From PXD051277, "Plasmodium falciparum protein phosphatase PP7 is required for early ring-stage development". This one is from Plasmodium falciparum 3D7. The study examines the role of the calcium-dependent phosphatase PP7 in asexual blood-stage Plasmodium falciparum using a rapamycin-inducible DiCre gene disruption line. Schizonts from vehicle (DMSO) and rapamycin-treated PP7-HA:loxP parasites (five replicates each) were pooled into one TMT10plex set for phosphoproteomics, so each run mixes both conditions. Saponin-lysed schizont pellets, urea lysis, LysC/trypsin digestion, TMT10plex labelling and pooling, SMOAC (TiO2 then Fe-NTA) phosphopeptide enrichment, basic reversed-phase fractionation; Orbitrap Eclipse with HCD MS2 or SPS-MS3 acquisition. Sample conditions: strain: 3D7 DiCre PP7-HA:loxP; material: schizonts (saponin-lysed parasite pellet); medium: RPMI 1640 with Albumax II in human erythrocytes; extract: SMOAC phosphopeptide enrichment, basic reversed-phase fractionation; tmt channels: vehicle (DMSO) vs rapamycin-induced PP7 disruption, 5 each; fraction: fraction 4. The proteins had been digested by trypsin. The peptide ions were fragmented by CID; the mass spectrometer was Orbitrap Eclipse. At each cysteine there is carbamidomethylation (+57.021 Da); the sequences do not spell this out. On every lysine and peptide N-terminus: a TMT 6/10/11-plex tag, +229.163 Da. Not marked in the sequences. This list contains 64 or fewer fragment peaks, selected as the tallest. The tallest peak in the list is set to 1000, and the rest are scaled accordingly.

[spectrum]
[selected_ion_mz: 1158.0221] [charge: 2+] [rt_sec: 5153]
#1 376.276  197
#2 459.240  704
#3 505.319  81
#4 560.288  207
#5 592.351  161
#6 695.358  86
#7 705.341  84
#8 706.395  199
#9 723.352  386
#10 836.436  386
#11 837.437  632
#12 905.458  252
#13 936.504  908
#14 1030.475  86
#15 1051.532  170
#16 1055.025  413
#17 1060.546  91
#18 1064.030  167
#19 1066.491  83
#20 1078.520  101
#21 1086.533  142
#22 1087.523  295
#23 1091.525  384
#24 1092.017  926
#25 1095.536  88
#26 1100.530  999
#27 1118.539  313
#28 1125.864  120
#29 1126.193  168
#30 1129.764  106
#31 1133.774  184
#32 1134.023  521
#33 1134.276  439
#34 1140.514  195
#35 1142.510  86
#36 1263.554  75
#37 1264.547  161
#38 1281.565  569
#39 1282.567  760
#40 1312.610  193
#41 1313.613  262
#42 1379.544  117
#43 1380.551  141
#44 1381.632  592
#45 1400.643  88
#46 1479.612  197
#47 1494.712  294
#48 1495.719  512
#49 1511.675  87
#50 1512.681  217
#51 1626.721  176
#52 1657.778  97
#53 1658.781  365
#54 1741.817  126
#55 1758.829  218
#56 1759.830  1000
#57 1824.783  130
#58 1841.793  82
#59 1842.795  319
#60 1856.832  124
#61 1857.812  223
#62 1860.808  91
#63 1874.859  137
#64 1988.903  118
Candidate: NDTYIS[Phospho]CTDVMNSEK
Match confidence: 95%
Molecular formula: C87[13C]8H154N21[15N]2O37PS2 | Calculated monoisotopic mass: 2314.0264 Da | Share of listed intensity explained: 48% | Protein match: Uncharacterized protein (PF3D7_0606000, C6KSQ8) | Position in protein: 148-162 | Species: Plasmodium falciparum | Order not fixed by the main ion series: N1-D2, C7-T8
Peak assignments: y6 (936.504), b9-H3PO4 isotope (1282.567), b2 (459.240), y5 (837.437), y10-H3PO4 (1381.632), b9-H3PO4 (1281.565), y11-H3PO4 isotope (1495.719), b4 (723.352), b5 (836.436), y11-H3PO4 (1494.712), y9 isotope (1313.613), b6-H3PO4 (905.458), y13-H3PO4 (1758.829), b3 (560.288), y4 (706.395), y1 (376.276), y10 (1479.612), y9 (1312.610), y7 (1051.532), y3 (592.351), b9 isotope (1380.551), b9 (1379.544), y12-H3PO4 (1657.778), b11-H3PO4 (1511.675), a4 (695.358), b4-H2O (705.341), b14-H3PO4 (1841.793), y2 (505.319)